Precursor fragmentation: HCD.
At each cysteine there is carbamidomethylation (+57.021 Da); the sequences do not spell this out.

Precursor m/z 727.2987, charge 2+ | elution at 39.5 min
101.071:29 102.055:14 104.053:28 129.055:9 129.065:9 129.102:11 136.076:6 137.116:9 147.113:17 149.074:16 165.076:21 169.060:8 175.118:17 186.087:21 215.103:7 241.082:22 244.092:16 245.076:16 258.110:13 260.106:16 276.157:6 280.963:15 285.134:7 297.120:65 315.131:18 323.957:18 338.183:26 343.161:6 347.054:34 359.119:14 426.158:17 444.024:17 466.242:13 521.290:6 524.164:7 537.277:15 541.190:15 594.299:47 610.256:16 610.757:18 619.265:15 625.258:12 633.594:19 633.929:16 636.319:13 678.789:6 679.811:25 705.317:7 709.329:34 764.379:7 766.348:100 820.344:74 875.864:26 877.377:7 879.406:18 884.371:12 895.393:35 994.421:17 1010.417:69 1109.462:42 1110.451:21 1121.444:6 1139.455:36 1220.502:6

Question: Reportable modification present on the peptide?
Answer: Yes - deamidation on N8.

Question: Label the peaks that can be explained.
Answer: 175.118 y1 +R, 338.183 y2 +Y, 466.242 y3 +Q, 537.277 y4 +A, 594.299 y5 +G, 709.329 y6 +N[+0.9840], 766.348 y7 +G, 895.393 y8 +E, 1010.417 y9 +D, 1139.455 y10 +E, 315.131 b3 +EGQ, 877.377 y8-H2O, 1121.444 y10-H2O, 625.258 y11-H2O^2, 169.060 b2-H2O, 297.120 b3-H2O, 426.158 b4-H2O, 541.190 b5-H2O, 102.055 a1, 129.065 int(GA), 186.087 int(GQ), 244.092 int(N[+0.9840]GA), 245.076 int(ED), 258.110 int(QE), 359.119 int(EGN[+0.9840]G), 101.071 imm Q, 136.076 imm Y

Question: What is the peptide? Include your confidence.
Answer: EGQEDEGN[+0.9840]GAQYR
Match probability: 99%
Probable co-eluting peptide: VDQDDDQDSSSLK/2 at m/z 726.31, with 147.113 y1, 215.103 b2, 343.161 b3, 521.290 y5, 636.319 y6, 764.379 y7, 879.406 y8, 1109.462 y10